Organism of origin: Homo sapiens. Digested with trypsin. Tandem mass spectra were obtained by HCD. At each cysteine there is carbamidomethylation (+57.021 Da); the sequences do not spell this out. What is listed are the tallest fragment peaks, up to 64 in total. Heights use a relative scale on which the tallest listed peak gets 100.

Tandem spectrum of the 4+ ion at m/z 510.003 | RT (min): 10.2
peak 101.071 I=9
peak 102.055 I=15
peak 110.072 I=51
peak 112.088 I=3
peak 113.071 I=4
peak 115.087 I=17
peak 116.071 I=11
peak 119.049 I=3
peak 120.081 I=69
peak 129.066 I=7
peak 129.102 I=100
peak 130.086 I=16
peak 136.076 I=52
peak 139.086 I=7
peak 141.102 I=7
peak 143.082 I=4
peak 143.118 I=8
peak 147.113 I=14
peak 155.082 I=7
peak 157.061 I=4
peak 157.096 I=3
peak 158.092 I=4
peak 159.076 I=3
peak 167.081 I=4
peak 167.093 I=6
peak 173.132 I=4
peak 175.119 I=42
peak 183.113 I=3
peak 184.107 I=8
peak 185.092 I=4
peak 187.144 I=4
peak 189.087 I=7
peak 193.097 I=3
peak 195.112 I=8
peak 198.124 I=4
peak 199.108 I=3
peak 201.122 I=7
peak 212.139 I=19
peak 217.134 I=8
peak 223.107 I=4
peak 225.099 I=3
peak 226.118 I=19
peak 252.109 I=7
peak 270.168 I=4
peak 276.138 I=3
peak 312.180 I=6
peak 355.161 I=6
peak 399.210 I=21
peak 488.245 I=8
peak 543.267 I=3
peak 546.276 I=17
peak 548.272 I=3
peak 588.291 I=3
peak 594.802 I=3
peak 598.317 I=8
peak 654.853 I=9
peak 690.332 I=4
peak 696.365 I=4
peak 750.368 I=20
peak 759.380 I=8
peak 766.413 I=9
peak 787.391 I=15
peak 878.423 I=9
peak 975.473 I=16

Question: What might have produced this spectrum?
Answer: M[+15.9949]KPFKYNHPQGFFSHR
Match confidence: confident

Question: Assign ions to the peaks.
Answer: [(101.071, "immonium Q"), (110.072, "immonium H"), (112.088, "immonium R-17"), (120.081, "immonium F"), (136.076, "immonium Y"), (158.092, "y1-17"), (175.119, "y1"), (198.124, "internal-PQ-28"), (212.139, "b2-64"), (225.099, "internal-SH"), (226.118, "internal-PQ"), (252.109, "internal-NH"), (276.138, "b2"), (312.180, "y2"), (399.210, "y3"), (488.245, "y8(2+)"), (543.267, "internal-KYNH"), (546.276, "y4"), (750.368, "y6"), (759.380, "y12(2+)"), (787.391, "internal-PFKYNH"), (878.423, "y7"), (975.473, "y8")]